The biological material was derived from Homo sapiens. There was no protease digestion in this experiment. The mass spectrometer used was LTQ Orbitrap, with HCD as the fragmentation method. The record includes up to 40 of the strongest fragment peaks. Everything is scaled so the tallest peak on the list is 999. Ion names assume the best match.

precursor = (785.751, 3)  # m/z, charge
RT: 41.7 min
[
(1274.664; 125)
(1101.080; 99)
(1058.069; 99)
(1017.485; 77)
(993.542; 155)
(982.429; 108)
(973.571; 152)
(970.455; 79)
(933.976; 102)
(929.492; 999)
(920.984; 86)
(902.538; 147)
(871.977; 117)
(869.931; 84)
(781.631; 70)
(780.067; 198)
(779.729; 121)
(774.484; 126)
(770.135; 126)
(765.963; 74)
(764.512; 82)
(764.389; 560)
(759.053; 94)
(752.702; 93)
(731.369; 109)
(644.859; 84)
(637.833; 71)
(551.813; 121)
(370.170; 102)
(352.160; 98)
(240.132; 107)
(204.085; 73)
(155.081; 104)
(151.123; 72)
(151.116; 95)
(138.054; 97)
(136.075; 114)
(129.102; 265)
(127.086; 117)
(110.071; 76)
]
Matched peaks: 644.859: y10++, 929.492: y15++, 993.542: y16++, 1101.080: y18++, 155.081: b2+, 370.170: b4+, 920.984: y15-NH3++, 352.160: b4-H2O+, 127.086: a2+, 780.067: p-NH3+++
Plausible peptides:
1. GPSQKPETIELRTFQRKPQD (0.60)
2. anything else (0.40)
Observed mass: 2354.231 Da